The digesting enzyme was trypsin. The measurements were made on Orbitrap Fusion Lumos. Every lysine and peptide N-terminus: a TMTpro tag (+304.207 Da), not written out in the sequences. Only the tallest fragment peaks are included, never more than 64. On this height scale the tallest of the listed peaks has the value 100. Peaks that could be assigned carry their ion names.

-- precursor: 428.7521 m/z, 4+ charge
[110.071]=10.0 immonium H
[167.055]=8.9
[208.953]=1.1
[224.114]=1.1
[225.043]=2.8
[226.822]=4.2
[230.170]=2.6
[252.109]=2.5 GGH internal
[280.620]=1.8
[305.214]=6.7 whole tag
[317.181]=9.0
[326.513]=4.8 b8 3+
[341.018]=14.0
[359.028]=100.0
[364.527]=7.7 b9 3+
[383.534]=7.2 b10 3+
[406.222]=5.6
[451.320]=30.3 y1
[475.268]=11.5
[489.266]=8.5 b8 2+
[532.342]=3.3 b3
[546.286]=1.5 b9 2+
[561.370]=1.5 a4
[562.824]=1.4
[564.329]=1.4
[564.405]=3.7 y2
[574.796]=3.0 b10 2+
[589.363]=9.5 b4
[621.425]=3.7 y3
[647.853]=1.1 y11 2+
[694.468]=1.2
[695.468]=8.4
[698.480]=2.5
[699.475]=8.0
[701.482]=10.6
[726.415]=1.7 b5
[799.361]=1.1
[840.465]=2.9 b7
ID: LGGGHGGHNGLK
Assignment confidence: very strong, 99%
Modified residues: only the fixed ones; Formula: C62[13C]14H124N20[15N]4O20; Theoretical neutral mass: 1710.9775 Da; Mass error: +1.1 ppm; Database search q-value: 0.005